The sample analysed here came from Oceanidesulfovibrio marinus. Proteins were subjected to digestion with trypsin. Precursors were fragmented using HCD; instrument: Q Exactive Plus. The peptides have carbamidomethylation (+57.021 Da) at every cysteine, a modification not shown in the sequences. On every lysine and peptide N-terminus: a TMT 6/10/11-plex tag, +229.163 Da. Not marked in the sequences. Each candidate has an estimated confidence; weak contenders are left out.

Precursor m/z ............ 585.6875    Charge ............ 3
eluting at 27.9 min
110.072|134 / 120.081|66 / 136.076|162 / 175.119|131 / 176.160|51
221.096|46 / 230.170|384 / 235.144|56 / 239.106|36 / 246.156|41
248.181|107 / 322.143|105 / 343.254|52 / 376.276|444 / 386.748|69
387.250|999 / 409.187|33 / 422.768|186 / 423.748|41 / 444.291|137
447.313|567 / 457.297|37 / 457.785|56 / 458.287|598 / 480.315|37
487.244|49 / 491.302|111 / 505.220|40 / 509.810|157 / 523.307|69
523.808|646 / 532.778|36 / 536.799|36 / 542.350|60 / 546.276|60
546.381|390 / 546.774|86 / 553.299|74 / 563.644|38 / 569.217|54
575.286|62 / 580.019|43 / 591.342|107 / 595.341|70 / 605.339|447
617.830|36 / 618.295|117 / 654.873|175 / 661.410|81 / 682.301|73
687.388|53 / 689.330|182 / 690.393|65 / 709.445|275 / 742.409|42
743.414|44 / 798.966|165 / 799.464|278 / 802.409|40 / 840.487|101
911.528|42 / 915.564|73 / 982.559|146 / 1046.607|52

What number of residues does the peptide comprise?
Peptide length = 10 residues.

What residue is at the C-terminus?
That is lysine (K).

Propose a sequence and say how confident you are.
1. KADAAMYVAK: 0.99

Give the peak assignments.
376.276 = y1; 447.313 = y2; 546.381 = y3; 709.445 = y4; 840.487 = y5; 911.528 = y6; 982.559 = y7; 387.250 = b3^2; 422.768 = b4^2; 915.564 = b5; 458.287 = b5^2; 1046.607 = b6; 523.808 = b6^2; 605.339 = b7^2; 654.873 = b8^2; 690.393 = b9^2; 136.076 = Y immonium; 230.170 = cleaved tag

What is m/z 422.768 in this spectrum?
The peak at m/z 422.768 belongs to b4^2, i.e. the first 4 residues (KADA), charge 2+.

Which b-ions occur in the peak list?
b3, b4, b5, b6, b7, b8 and b9.

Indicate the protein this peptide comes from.
PAS domain S-box protein (E8L03_10195, A0ABX6NFA0), residues 771 to 780 (other genes whose proteins hold it: 1).

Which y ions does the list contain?
y1, y2, y3, y4, y5, y6 and y7.